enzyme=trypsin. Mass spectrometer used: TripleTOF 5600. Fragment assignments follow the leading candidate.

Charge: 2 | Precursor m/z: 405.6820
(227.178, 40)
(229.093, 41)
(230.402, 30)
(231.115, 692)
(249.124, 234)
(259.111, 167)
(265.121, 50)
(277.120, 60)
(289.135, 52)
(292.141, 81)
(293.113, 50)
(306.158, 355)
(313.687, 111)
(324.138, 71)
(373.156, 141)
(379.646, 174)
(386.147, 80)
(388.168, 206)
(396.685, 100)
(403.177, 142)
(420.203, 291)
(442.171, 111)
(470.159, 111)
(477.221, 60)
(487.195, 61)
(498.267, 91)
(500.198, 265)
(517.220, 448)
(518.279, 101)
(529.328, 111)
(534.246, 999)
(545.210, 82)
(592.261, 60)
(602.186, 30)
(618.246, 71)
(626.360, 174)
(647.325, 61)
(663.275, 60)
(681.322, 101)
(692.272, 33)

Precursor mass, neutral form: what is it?
809.349 Da; that is (m/z − 1.00728) times 2.

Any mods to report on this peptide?
The answer is no.

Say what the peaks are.
289.135 = y2-17 | 306.158 = y2 | 373.156 = b4-18 | 403.177 = y3-17 | 420.203 = y3 | 477.221 = y4 | 487.195 = b5-18 | 592.261 = y5 | 618.246 = b6-18 | 663.275 = y6

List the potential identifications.
FADGNMR 98%